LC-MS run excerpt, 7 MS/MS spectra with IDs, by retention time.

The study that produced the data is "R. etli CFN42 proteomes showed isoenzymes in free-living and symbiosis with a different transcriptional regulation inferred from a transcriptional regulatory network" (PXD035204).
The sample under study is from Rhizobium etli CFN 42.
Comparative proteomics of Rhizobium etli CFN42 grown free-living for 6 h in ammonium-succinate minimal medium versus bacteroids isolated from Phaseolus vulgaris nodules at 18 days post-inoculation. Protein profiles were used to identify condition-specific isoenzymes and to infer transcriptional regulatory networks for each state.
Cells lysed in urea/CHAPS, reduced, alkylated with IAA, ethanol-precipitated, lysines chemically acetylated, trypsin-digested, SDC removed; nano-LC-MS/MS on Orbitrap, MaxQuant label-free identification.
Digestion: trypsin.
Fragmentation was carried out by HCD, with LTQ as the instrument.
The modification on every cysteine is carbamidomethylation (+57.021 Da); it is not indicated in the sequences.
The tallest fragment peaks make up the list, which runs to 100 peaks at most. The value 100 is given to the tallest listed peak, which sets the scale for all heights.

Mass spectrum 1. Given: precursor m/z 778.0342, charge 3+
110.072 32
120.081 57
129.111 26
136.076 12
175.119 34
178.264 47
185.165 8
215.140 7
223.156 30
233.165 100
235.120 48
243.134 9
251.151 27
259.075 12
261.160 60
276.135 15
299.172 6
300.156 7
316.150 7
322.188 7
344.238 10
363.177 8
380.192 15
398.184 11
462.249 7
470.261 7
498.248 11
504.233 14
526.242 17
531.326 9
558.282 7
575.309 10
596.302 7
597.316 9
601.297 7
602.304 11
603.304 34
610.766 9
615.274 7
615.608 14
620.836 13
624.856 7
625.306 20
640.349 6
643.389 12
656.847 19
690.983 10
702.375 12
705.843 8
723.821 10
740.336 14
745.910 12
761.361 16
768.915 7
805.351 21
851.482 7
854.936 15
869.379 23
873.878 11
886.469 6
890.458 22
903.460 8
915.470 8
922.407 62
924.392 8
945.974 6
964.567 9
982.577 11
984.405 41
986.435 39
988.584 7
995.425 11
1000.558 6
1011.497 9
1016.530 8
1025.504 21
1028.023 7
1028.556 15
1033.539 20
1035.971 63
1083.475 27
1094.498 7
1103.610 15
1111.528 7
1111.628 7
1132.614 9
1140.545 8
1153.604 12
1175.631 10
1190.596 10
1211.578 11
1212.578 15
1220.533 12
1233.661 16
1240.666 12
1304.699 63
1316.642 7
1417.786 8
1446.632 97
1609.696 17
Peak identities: y1 +R = 175.119 | y5 = 740.336 | y6 +E = 869.379 | y7 +D = 984.405 | y8 +V = 1083.475 | y9 +H = 1220.533 | y9(2+) = 610.766 | y11 +PE = 1446.632 | y11(2+) = 723.821 | y12 +Y = 1609.696 | y12(2+) = 805.351 | y13(2+) +H = 873.878 | y14(2+) +P = 922.407 | y16(2+) +GA = 986.435 | y17(2+) +V = 1035.971 | y17(3+) = 690.983 | b2 +FL = 261.160 | a2 = 233.165 | internal-PH = 235.120 | internal-GAPH = 363.177 | internal-PHY = 398.184 | imm(H) = 110.072 | imm(F) = 120.081 | imm(Y) = 136.076
Hits:
1) FLVGAPHYPEHVDESYWER isolated at M+1 (almost certain, 99%)
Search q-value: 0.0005; Organism: Rhizobium etli; Neutral mass: 2331.081 Da (M+1 peak); Stretches of unproven order: F1-L2, G4-A5, P9-E10, S15-E18

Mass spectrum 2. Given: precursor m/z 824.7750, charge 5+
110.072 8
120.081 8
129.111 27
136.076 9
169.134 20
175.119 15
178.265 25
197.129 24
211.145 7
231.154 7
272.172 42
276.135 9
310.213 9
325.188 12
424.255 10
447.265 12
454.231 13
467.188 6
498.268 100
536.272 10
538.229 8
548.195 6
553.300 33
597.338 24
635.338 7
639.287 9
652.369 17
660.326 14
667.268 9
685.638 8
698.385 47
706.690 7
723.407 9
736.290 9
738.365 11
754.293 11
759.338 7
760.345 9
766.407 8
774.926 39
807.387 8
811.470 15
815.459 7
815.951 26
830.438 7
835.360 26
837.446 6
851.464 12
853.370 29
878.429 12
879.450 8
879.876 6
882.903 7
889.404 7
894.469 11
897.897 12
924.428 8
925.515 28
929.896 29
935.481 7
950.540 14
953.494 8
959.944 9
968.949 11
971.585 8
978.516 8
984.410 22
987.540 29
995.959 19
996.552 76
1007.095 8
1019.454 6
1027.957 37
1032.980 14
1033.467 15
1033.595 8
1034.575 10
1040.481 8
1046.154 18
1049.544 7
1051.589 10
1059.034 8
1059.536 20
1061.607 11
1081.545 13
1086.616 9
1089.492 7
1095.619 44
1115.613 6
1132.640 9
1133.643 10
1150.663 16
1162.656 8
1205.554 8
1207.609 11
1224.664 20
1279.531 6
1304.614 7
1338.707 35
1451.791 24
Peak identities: y1 +R = 175.119 | y5 = 639.287 | y6 +V = 738.365 | y10 = 1279.531 | y15(2+) = 929.896 | y17(2+) +PV = 1027.957 | y17(3+) = 685.638 | y28(3+) = 1089.492 | b4 = 467.188 | b5 +A = 538.229 | b6 +E = 667.268 | b7 +S = 754.293 | b8 +V = 853.370 | b9 +M = 984.410 | b16(2+) = 882.903 | b18(2+) +TA = 968.949 | b19(2+) +Q = 1032.980 | y15-CH4SO(2+) = 897.897 | y17-CH4SO(2+) = 995.959 | y17-NH3(2+) = 1019.454 | b7-H2O = 736.290 | b8-H2O = 835.360 | b17-H2O(2+) = 924.428 | b18-H2O(2+) = 959.944 | internal-QPV = 325.188 | imm(H) = 110.072 | imm(F) = 120.081 | imm(Y) = 136.076
Hits:
1) AEEHAESVMPGFTHLQTAQPVTFGHHCM[Oxidation]AYVEMFGR isolated at M+1 (highly likely, 85%)
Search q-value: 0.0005; Organism: Rhizobium etli; Neutral mass: 4118.839 Da (M+1 peak); Stretches of unproven order: A1-H4, P10-Q16, T17-A18, P20-V21, T22-H26, C27-Y30, E32-G35

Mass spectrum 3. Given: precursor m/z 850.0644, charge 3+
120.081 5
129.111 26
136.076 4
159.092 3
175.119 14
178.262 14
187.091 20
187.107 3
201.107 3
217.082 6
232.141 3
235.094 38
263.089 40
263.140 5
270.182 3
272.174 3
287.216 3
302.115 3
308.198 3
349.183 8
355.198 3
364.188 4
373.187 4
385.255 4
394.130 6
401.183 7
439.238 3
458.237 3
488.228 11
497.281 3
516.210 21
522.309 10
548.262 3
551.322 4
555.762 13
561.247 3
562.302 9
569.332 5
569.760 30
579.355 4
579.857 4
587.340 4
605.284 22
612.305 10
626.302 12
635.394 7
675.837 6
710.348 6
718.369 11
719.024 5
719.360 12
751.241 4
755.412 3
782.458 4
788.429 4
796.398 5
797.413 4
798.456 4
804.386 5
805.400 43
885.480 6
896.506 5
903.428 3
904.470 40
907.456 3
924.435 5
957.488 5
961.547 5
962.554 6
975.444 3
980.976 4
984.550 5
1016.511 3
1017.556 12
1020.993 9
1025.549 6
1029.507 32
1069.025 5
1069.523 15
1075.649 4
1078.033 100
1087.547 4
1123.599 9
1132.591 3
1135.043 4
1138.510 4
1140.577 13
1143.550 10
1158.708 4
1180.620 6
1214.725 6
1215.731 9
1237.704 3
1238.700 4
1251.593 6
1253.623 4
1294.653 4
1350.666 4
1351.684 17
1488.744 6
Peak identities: y1 +R = 175.119 | y4 +NVC = 548.262 | y5 +G = 605.284 | y6 +L = 718.369 | y7 +S = 805.400 | y8 +V = 904.470 | y9 +I = 1017.556 | y10 +Y = 1180.620 | y11 +N = 1294.653 | y12 +G = 1351.684 | y13 +H = 1488.744 | y16(2+) +MNN = 924.435 | y17(2+) +L = 980.976 | y18(2+) +P = 1029.507 | y19(2+) +P = 1078.033 | y19(3+) = 719.024 | y20(2+) +M = 1143.550 | b2 +MM = 263.089 | b3 +M = 394.130 | y18-NH3(2+) = 1020.993 | y19-H2O(2+) = 1069.025 | y19-NH3(2+) = 1069.523 | y20-NH3(2+) = 1135.043 | a2 = 235.094 | internal-VS = 187.107 | internal-PPL = 308.198 | internal-MPPL = 439.238 | imm(Y) = 136.076 | y19(3+) 13C = 719.360
Hits:
1) MMMPPLMNNHGNYIVSLGNVCR (almost certain, 99%)
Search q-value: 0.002; Organism: Rhizobium etli; Neutral mass: 2547.171 Da; Specificity: one end was not made by the enzyme; Stretches of unproven order: M7-N9, N19-C21

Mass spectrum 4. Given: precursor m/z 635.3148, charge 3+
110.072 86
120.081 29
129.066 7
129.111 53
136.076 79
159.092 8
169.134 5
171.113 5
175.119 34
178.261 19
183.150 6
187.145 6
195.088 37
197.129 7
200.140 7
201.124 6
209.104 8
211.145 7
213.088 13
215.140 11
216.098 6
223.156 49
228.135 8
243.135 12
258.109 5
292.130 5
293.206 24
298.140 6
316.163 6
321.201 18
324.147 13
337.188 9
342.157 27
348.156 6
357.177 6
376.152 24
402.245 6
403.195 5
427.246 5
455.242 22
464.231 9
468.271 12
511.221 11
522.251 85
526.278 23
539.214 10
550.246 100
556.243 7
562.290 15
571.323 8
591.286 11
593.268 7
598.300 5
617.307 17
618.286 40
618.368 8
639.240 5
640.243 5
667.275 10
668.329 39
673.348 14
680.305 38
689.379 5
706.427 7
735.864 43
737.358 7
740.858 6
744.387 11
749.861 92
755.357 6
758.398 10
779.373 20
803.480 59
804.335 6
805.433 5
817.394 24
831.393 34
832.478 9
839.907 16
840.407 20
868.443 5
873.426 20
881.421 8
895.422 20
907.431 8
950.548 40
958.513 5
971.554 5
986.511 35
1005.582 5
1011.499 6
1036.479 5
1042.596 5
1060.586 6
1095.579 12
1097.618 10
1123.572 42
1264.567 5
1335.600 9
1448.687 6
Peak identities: y1 +R = 175.119 | y4 +SAM = 464.231 | y5 +E = 593.268 | y6 +S = 680.305 | y7 +V = 779.373 | y8 +Q = 907.431 | y16(2+) = 895.422 | b2 +LE = 243.135 | b3 +N = 357.177 | b7 = 755.357 | b8 +L = 868.443 | a2 = 215.140
Hits:
1) LENPAETLQQVSESAMR isolated at M+1 (highly likely, 90%)
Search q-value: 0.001; Organism: Rhizobium etli; Neutral mass: 1902.923 Da (M+1 peak); Stretches of unproven order: P4-T7, S14-M16

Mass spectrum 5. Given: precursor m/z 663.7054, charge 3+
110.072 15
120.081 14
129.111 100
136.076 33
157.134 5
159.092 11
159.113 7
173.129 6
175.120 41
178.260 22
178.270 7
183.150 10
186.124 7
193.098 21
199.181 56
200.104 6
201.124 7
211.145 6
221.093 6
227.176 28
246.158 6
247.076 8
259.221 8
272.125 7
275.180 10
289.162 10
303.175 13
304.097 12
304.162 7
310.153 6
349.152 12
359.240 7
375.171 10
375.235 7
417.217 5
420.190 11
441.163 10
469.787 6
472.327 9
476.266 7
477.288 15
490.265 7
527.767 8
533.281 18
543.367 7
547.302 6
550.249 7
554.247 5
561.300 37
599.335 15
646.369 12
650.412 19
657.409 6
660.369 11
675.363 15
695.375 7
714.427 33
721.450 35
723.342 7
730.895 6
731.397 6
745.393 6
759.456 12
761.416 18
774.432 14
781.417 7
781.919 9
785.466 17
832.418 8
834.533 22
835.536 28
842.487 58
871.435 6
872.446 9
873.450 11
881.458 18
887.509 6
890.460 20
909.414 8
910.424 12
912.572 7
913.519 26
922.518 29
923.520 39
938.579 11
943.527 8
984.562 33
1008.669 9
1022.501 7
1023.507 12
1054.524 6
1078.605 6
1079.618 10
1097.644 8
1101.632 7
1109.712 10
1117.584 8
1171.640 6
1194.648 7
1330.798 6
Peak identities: y1 +R = 175.120 | y2 +A = 246.158 | y3 +L = 359.240 | y4 +L = 472.327 | y5 +A = 543.367 | y6 +N = 657.409 | y7 +G = 714.427 | y8 +A = 785.466 | y9 +G = 842.487 | y10 +A = 913.519 | y11 +A = 984.562 | y12 +I = 1097.644 | b2 +GY = 221.093 | b3 +Q = 349.152 | b4 +A = 420.190 | b9-H2O = 873.450 | a2 = 193.098 | internal-AAG = 200.104 | imm(Y) = 136.076
Hits:
1) GYQALSTGLIAAGAGNALLAR isolated at M+1 (almost certain, 99%)
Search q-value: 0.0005; Organism: Rhizobium etli; Neutral mass: 1988.094 Da (M+1 peak); Stretches of unproven order: G1-Y2, L5-L9

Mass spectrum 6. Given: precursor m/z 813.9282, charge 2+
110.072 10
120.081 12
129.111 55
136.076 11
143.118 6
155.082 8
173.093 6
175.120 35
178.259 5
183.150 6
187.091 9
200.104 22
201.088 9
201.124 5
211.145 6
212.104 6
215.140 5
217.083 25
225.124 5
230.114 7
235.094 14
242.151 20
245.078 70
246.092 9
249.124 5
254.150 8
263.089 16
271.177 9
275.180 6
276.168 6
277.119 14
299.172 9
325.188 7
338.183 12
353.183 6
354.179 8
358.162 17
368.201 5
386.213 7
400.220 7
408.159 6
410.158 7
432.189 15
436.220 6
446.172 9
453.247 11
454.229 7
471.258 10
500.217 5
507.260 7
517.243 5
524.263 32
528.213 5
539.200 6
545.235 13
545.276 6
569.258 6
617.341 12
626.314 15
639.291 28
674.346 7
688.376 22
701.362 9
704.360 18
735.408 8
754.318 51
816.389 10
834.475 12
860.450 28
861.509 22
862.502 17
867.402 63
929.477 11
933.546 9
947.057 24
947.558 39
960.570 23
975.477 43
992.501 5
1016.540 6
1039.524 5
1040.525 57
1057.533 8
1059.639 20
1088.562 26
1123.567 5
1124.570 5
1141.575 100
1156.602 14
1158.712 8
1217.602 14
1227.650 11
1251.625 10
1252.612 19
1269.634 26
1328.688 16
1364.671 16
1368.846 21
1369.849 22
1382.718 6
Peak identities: y3 +HEF = 432.189 | y4 +L = 545.276 | y6 +GV = 701.362 | y7 +D = 816.389 | y8 +I = 929.477 | y9 +Q = 1057.533 | y10 +V = 1156.602 | y11 +A = 1227.650 | y12 +T = 1328.688 | b3 +GAA = 200.104 | b4 +V = 299.172 | b5 +T = 400.220 | b6 +A = 471.258 | y2-H2O = 277.119 | y9-H2O = 1039.524 | b6-H2O = 453.247 | a4 = 271.177 | imm(H) = 110.072 | imm(F) = 120.081
Hits:
1) GAAVTAVQIDGVLHEF (almost certain, 99%)
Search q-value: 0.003; Organism: Rhizobium etli; Neutral mass: 1625.842 Da; Specificity: one end was not made by the enzyme; Stretches of unproven order: G1-A3, G11-V12, H14-F16

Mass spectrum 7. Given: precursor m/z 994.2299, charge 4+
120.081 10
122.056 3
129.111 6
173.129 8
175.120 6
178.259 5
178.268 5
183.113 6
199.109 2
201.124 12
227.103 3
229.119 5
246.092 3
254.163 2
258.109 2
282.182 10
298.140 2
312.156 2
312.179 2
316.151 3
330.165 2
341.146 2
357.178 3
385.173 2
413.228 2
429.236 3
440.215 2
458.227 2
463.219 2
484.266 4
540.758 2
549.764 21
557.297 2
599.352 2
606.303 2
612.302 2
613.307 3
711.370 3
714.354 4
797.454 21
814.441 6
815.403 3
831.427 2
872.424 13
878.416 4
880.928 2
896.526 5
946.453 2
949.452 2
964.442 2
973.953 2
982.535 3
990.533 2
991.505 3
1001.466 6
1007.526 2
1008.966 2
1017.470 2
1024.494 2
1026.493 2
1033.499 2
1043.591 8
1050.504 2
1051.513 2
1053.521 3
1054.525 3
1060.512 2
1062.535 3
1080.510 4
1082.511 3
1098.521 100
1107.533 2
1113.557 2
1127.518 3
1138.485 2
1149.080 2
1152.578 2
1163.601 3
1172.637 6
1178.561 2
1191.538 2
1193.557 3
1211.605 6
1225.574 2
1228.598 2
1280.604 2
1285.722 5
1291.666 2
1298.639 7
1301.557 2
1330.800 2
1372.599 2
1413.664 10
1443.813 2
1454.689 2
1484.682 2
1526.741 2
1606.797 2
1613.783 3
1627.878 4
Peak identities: y1 +R = 175.120 | y2 +H = 312.179 | y3 +T = 413.228 | y4 +A = 484.266 | y5 +E = 613.307 | y6 +T = 714.354 | y7 +T = 815.403 | y8 +G = 872.424 | y9 +E = 1001.466 | y10 +P = 1098.521 | y10(2+) = 549.764 | y11 +L = 1211.605 | y11(2+) = 606.303 | y12 +S = 1298.639 | y13 +D = 1413.664 | y14 +L = 1526.741 | y15 +S = 1613.783 | y16(2+) +F = 880.928 | y19(2+) +SGF = 1026.493 | y21(2+) +SD = 1127.518 | b2 +VT = 201.124 | b4 +VE = 429.236 | b5 +Q = 557.297 | b9 = 982.535 | b12 +PPD = 1291.666 | b14 +WE = 1606.797 | b19(2+) = 1033.499 | y10-H2O = 1080.510 | y10-H2O(2+) = 540.758 | b2-H2O = 183.113 | b3-H2O = 282.182 | b7-H2O = 711.370 | b19-H2O(2+) = 1024.494 | a2 = 173.129 | internal-PE-CO = 199.109 | internal-PE = 227.103 | internal-VE = 229.119 | internal-PR = 254.163 | internal-EQ = 258.109 | internal-ISD-H2O = 298.140 | internal-TVE-H2O = 312.156 | internal-ISD = 316.151 | internal-TVE = 330.165 | internal-VEQ = 357.178 | internal-PEGT = 385.173 | internal-TVEQ = 458.227 | internal-FSLD = 463.219 | imm(F) = 120.081
Hits:
1) VTVEQTAPRPPDWEISDSGFFSLDSLPEGTTEATHR isolated at M+1 (almost certain, 99%)
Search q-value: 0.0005; Organism: Rhizobium etli; Neutral mass: 3972.890 Da (M+1 peak); Stretches of unproven order: V1-T2, V3-E4, T6-R9, P10-D12, W13-E14, S16-D17, S18-G19